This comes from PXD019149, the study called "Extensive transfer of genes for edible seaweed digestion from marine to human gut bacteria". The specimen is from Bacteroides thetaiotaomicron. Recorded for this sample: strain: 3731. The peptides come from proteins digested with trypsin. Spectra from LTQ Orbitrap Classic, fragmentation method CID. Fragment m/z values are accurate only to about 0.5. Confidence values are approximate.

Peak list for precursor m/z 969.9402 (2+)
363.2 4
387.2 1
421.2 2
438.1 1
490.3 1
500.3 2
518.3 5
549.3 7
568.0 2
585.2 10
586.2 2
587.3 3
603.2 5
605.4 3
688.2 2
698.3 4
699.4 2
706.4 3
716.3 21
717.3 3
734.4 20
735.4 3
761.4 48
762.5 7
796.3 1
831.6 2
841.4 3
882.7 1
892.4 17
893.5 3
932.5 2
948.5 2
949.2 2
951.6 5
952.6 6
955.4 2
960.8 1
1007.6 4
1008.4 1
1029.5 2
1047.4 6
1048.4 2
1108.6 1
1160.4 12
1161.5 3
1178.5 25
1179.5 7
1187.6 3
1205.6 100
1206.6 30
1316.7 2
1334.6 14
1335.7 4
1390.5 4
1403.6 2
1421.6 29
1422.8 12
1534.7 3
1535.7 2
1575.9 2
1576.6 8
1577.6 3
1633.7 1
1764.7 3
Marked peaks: 363.2 y3 | 387.2 b4-18 | 500.3 b5-18 | 518.3 b5 | 549.3 y4 | 587.3 b6-18 | 605.4 b6 | 706.4 a7 | 716.3 b7-18 | 717.3 b7-18 isotope | 734.4 b7 | 735.4 b7 isotope | 761.4 y6 | 762.5 y6 isotope | 841.4 y14^2+ | 892.4 y7 | 893.5 y7 isotope | 932.5 b9 | 1007.6 y8 | 1008.4 y8 isotope | 1029.5 b10-18 | 1047.4 b10 | 1048.4 b10 isotope | 1160.4 b11-18 | 1161.5 b11-18 isotope | 1178.5 b11 | 1179.5 b11 isotope | 1187.6 y10-18 | 1205.6 y10 | 1206.6 y10 isotope | 1316.7 y11-18 | 1334.6 y11 | 1335.7 y11 isotope | 1390.5 b13 | 1403.6 y12-18 | 1421.6 y12 | 1422.8 y12 isotope | 1534.7 y13 | 1535.7 y13 isotope | 1576.6 b14 | 1577.6 b14 isotope | 1633.7 b15
ID: GVTFISEPTDMPDWGMR (prob. 99%)
Modified residues: none | Chemical formula: C85H127N21O27S2 | Explained intensity: 88%